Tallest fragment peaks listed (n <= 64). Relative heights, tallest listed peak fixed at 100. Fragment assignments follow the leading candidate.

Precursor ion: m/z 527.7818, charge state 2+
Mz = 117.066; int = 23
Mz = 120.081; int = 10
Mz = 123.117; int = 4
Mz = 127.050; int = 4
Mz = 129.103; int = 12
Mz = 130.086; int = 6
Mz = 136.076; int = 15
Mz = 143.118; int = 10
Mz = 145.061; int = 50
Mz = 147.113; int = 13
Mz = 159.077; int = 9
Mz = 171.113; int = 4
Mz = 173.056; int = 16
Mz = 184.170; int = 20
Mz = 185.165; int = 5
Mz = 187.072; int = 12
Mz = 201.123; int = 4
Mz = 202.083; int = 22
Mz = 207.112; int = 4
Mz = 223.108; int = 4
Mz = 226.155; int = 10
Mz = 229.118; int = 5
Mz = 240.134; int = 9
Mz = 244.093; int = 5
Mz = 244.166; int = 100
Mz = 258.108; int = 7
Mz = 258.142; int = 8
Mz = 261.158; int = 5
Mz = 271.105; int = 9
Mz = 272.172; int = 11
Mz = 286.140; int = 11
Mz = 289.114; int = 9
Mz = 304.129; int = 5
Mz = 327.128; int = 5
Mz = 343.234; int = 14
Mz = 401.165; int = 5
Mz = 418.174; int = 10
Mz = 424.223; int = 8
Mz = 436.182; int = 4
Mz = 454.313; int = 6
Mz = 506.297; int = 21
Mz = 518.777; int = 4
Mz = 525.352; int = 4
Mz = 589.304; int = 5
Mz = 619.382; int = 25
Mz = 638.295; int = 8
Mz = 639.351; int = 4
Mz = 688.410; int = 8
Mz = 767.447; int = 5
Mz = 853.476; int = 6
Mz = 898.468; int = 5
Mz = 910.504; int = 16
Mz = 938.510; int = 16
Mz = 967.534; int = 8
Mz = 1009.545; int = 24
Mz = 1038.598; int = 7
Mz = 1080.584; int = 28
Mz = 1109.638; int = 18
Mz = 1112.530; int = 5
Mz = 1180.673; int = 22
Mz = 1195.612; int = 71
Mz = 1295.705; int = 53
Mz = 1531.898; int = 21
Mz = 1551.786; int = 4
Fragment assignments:
mz,ion
147.113,y1 +K
244.166,y2 +P
343.234,y3 +V
506.297,y4 +Y
619.382,y5 +I
853.476,y7 +SF
910.504,y8 +G
967.534,y9 +G
145.061,b2 +SG
202.083,b3 +G
289.114,b4 +S
436.182,b5 +F
129.103,y1-H2O
130.086,y1-NH3
226.155,y2-H2O
127.050,b2-H2O
271.105,b4-H2O
418.174,b5-H2O
117.066,a2
518.777,parent-H2O^2
261.158,internal FI
424.223,internal FIY
120.081,imm(F)
136.076,imm(Y)
Interpretation: SGGSFIYVPK
Posterior probability: 99%
Competing matches: none found
Calculated monoisotopic mass: 1053.5495 Da | Precursor error: -0.4 ppm | Bond coverage: 9 of 9 | Organism: Bacillus subtilis | Measured neutral mass: 1053.549 Da | Peptide ends: one end was not made by the enzyme | Stretches of unproven order: none

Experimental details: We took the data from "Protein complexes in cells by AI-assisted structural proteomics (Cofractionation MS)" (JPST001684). The biological source of the sample is Bacillus subtilis subsp. subtilis str. 168. Recorded for this sample: strain: 168. Proteins were proteolysed with trypsin. Analysis was carried out on Q Exactive.